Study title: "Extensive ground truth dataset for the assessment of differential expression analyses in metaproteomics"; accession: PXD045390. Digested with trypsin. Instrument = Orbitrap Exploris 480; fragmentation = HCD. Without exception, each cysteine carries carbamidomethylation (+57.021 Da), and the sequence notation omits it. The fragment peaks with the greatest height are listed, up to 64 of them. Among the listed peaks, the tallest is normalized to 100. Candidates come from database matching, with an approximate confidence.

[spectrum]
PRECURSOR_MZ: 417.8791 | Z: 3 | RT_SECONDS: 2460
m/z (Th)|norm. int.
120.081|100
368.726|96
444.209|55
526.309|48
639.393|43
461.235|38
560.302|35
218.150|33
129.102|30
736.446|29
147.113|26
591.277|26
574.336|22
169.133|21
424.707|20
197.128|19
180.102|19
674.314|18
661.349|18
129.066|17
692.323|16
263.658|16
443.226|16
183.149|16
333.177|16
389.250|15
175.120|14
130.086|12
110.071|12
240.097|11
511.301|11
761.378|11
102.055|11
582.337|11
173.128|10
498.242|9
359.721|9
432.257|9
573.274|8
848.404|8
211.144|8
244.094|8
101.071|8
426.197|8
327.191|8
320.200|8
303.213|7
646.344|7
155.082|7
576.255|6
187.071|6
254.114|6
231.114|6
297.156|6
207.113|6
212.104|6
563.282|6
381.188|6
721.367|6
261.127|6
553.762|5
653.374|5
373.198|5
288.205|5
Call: KGEEFTVQDAK
Estimated confidence: 0.99
Other candidates: none
Formula: C54H86N14O20 | Monoisotopic mass: 1250.6143 Da | Precursor mass error: +0.9 ppm | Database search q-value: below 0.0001 | Order not shown by the fragments: K1-E4
Matched peaks: 101.071 immonium Q, 102.055 immonium E, 120.081 immonium F, 129.102 y1-H2O+, 130.086 y1-NH3+, 147.113 y1+, 218.150 y2+, 297.156 b3-H2O+, 333.177 y3+, 426.197 b4-H2O+, 443.226 y4-H2O+, 444.209 b4+, 461.235 y4+, 560.302 y5+, 563.282 a5+, 591.277 b5+, 661.349 y6+, 674.314 b6-H2O+, 692.323 b6+
Likely also present: VPLHTLR [z=2] - 175.120 y1+, 197.128 b2+, 288.205 y2+, 389.250 y3+, 526.309 y4+, 639.393 y5+, 736.446 y6+